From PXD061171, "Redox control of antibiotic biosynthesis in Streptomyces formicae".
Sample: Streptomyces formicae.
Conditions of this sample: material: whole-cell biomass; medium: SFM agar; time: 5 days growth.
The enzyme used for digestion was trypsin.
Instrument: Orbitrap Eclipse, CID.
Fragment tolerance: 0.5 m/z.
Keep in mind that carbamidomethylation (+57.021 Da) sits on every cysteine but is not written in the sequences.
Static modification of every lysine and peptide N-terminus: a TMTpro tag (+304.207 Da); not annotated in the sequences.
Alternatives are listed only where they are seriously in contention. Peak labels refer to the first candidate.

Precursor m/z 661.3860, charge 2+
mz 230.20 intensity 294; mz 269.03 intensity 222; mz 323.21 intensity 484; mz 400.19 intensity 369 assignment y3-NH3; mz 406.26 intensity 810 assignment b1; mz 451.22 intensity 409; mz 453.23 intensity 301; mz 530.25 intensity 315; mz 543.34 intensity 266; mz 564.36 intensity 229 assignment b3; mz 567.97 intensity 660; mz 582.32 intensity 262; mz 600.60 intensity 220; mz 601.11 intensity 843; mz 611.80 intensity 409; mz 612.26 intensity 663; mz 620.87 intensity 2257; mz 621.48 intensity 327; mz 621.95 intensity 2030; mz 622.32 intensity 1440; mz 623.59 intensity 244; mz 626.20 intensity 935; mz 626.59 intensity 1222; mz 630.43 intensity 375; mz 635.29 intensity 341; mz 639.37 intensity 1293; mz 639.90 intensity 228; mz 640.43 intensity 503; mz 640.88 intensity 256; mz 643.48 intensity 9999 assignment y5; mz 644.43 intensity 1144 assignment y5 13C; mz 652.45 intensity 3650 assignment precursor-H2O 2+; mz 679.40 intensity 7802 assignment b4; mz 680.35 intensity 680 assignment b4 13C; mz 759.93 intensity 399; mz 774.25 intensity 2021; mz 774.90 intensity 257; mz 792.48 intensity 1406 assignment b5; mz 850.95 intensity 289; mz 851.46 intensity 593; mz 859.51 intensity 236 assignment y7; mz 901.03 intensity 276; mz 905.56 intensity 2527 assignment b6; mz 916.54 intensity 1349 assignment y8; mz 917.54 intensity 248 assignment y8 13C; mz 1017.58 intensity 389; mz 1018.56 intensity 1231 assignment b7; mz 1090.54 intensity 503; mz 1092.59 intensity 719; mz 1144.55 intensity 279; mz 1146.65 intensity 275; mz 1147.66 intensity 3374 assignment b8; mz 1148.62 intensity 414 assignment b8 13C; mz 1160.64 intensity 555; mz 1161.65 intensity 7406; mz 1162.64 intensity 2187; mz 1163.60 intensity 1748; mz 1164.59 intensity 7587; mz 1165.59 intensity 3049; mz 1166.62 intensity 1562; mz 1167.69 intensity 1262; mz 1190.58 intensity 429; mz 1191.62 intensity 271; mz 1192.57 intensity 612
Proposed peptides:
1) TGTDLLLER | very high, 99%
PTMs: only the fixed ones
Formula: C51[13C]7H101N13[15N]2O19
Share of listed intensity explained: 42%
Backbone bonds with an ion: 8 of 8
Stretches of unproven order: none